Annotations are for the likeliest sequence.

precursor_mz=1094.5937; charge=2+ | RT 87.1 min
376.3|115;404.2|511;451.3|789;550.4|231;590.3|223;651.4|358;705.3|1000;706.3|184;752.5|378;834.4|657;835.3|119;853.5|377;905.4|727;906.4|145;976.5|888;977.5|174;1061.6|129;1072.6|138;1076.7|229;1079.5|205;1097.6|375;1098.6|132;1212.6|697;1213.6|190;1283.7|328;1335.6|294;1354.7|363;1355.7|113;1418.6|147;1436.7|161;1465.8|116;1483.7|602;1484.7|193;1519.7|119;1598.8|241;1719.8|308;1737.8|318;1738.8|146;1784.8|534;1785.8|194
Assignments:
- a1+, 376.3
- b1+, 404.2
- y1+, 451.3
- y2+, 550.4
- b2+, 590.3
- y3+, 651.4
- b3+, 705.3
- b3+ 13C, 706.3
- y4+, 752.5
- b4+, 834.4
- b4+ 13C, 835.3
- y5+, 853.5
- b5+, 905.4
- b5+ 13C, 906.4
- b6+, 976.5
- b6+ 13C, 977.5
- y7-H2O+, 1079.5
- y7+, 1097.6
- y7+ 13C, 1098.6
- y8+, 1212.6
- y8+ 13C, 1213.6
- y9+, 1283.7
- b9+, 1335.6
- y10+, 1354.7
- y10+ 13C, 1355.7
- b10-H2O+, 1418.6
- b10+, 1436.7
- y11-H2O+, 1465.8
- y11+, 1483.7
- y11+ 13C, 1484.7
- b11-H2O+, 1519.7
- y12+, 1598.8
- b13-H2O+, 1719.8
- b13+, 1737.8
- b13+ 13C, 1738.8
- y13+, 1784.8
- y13+ 13C, 1785.8
Candidate sequences:
- [+304.2071]-VWDEAADPFTTTVK[+304.2071]: 99%
Theoretical neutral mass: 2187.1709 Da
Precursor error: +0.9 ppm
Intensity explained: 96%
Cleavages seen: 12 of 13
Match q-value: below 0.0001
From protein: Two-component response regulator (KY5_7446, A0A291QLV7)
Protein positions: 174-187
Residues the ladder does not order: P8-F9

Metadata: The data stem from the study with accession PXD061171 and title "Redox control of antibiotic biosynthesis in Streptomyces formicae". Sample: Streptomyces formicae. The proteins had been digested by trypsin. Run on Orbitrap Eclipse, fragmented with CID. Fragment m/z values are accurate only to about 0.5.